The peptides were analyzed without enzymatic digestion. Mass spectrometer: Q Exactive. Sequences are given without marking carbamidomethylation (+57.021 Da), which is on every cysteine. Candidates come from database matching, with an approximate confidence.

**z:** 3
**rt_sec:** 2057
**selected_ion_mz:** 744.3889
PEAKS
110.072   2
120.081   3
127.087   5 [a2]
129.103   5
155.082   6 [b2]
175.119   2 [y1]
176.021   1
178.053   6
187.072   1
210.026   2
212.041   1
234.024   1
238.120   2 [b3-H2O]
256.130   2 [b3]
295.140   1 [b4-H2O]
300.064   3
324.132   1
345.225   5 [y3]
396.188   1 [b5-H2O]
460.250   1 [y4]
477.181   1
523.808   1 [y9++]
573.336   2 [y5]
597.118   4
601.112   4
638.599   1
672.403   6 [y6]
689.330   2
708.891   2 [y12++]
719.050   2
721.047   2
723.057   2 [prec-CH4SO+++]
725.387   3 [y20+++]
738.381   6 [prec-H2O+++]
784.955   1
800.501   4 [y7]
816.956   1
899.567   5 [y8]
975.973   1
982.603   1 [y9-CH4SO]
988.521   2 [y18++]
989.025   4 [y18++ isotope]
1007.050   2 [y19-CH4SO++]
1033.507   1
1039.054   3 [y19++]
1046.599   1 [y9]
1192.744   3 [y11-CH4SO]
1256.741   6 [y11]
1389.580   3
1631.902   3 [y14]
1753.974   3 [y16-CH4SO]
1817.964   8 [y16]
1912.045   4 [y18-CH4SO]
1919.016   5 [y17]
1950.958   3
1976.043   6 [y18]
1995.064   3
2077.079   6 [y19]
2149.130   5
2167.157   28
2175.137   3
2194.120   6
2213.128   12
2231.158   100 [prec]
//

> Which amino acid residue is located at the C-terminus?
It is arginine (R).

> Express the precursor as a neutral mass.
With 1.00728 as the proton mass, (m/z − 1.00728) × 3 = 2230.145 Da.

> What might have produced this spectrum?
1. GPTGTGESKCPLM[Oxidation]VKVLDAVR (0.99)